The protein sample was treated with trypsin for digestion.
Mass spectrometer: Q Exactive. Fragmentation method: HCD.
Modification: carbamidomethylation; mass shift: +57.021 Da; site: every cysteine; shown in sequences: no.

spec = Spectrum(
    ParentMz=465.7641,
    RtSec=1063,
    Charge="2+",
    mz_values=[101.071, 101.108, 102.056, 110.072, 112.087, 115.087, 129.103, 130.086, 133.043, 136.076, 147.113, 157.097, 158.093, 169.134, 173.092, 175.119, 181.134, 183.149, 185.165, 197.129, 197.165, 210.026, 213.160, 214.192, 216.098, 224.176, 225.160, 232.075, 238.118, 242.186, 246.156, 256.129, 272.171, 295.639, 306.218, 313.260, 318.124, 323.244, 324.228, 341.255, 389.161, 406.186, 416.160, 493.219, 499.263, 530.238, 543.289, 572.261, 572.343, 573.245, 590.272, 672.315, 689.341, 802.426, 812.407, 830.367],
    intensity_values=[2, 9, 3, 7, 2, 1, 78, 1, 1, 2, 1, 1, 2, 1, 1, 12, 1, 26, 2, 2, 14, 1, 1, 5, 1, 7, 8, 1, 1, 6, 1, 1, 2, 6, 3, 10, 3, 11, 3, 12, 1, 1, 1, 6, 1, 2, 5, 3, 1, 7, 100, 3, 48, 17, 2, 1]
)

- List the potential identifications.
  KIVPSACR
Est. probability: 99%

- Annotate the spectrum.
  m/z 175.119: y1+
m/z 406.186: y3+
m/z 493.219: y4+
m/z 590.272: y5+
m/z 295.639: y5++
m/z 689.341: y6+
m/z 802.426: y7+
m/z 242.186: b2+
m/z 341.255: b3+
m/z 158.093: y1-NH3+
m/z 318.124: y2-NH3+
m/z 389.161: y3-NH3+
m/z 572.261: y5-H2O+
m/z 573.245: y5-NH3+
m/z 672.315: y6-NH3+
m/z 224.176: b2-H2O+
m/z 225.160: b2-NH3+
m/z 323.244: b3-H2O+
m/z 324.228: b3-NH3+
m/z 101.108: a1+
m/z 214.192: a2+
m/z 313.260: a3+
m/z 169.134: internal-VP-CO
m/z 185.165: internal-IV-CO
m/z 197.129: internal-VP
m/z 213.160: internal-IV
m/z 232.075: internal-AC
m/z 238.118: internal-PSA-H2O
m/z 256.129: internal-PSA
m/z 416.160: internal-PSAC
m/z 112.087: immonium R-NH3
m/z 133.043: immonium C(cam)

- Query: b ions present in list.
  b2 and b3.

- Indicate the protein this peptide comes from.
  Large ribosomal subunit protein uL2 (A0A1I8FSX4), residues 155 to 162; the same sequence is also encoded elsewhere (other genes: 6).